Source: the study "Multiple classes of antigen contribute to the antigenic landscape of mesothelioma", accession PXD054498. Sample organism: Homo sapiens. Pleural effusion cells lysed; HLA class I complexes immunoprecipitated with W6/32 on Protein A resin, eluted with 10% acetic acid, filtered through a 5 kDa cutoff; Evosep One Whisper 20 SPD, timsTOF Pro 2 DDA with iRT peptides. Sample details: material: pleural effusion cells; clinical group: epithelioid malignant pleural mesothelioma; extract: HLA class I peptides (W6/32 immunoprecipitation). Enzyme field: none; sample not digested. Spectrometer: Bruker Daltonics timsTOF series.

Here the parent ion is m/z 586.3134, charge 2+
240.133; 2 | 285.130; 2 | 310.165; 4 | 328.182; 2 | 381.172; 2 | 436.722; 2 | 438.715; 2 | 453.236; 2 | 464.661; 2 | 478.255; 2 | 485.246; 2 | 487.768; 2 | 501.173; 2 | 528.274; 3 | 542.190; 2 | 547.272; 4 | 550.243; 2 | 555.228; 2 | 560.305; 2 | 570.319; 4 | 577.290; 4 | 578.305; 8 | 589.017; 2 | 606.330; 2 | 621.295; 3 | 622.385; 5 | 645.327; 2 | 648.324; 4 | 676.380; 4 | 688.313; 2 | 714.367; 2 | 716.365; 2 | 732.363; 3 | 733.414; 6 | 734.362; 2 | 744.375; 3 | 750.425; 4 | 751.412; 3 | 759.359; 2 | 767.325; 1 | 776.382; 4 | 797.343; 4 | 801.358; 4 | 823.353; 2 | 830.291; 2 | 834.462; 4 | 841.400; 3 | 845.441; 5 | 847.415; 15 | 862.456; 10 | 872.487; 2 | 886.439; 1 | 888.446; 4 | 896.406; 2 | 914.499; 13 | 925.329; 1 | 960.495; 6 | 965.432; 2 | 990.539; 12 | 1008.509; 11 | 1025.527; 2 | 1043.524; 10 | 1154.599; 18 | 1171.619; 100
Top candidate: KEYEKALKY
Confidence in the match: 99%
Modified residues: none | Matched intensity: 53% | Bond coverage: 6 of 8 | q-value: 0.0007 | Species: Homo sapiens
Fragment annotation: [(310.17, "y2 +KY"), (622.39, "y5 +KAL"), (751.41, "y6 +E"), (914.50, "y7 +Y"), (1043.52, "y8 +E"), (550.24, "b4"), (862.46, "b7 +KAL"), (990.54, "b8 +K"), (733.41, "y6-H2O"), (1025.53, "y8-H2O"), (240.13, "b2-H2O"), (732.36, "b6-NH3"), (845.44, "b7-NH3"), (834.46, "a7"), (577.29, "precursor-H2O++"), (1171.62, "precursor")]